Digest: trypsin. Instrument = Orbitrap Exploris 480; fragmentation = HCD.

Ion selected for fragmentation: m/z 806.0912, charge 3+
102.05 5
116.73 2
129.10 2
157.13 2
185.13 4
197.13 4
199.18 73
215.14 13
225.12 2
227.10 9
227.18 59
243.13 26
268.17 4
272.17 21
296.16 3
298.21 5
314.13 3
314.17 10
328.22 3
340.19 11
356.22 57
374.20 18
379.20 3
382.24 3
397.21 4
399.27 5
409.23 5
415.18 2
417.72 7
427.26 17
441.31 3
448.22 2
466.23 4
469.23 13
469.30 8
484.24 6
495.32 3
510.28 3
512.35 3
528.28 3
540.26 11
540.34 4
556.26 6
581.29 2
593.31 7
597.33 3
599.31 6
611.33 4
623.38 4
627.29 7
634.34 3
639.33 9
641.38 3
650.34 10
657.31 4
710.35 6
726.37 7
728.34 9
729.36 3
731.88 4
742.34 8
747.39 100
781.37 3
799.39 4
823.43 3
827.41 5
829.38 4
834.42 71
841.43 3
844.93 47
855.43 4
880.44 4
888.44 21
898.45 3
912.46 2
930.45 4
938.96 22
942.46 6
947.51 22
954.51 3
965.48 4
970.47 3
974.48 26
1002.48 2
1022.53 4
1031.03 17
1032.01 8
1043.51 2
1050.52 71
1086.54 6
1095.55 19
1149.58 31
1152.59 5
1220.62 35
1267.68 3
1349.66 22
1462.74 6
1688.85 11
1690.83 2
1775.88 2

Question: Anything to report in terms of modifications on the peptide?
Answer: No.

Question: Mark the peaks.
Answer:
  272.17 y2 +PR
  409.23 y3 +H
  593.31 y5 +PS
  650.34 y6 +G
  747.39 y7 +P
  374.20 y7++
  834.42 y8 +S
  417.72 y8++
  947.51 y9 +I
  1050.52 y10 +C
  1149.58 y11 +V
  1220.62 y12 +A
  1349.66 y13 +E
  1462.74 y14 +L
  731.88 y14++
  1688.85 y16 +PE
  844.93 y16++
  1775.88 y17 +S
  888.44 y17++
  938.96 y18++ +T
  974.48 y19++ +A
  1031.03 y20++ +L
  1095.55 y21++ +E
  227.18 b2 +IL
  356.22 b3 +E
  469.30 b4 +L
  540.34 b5 +A
  954.51 b9
  1267.68 b12 +LEA
  930.45 y18-NH3++
  965.48 y19-H2O++
  1086.54 y21-H2O++
  623.38 b6-H2O
  199.18 a2
  328.22 a3
  441.31 a4
  512.35 a5
  157.13 internal-LA-CO
  185.13 internal-LA
  215.14 internal-LE-CO
  225.12 internal-LE-H2O
  227.10 internal-PE
  243.13 internal-LE
  296.16 internal-ELA-H2O
  314.13 internal-SPE
  314.17 internal-ELA
  340.19 internal-PEL
  415.18 internal-TSPE
  427.26 internal-LELA
  469.23 internal-PELE
  639.33 internal-PELEAV
  102.05 imm. E

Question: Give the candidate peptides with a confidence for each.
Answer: {"ILELATSPELEAVCISPGPSHPR": 0.99}

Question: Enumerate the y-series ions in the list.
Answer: y2, y3, y5, y6, y7, y8, y9, y10, y11, y12, y13, y14, y16, y17, y18, y19, y20 and y21.

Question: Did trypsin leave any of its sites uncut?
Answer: None.

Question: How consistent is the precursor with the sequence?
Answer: Calculated m/z: 806.0895; error: +2.1 ppm.

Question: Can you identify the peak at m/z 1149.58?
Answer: m/z 1149.58: y11, the last 11 residues (VCISPGPSHPR), charge 1+.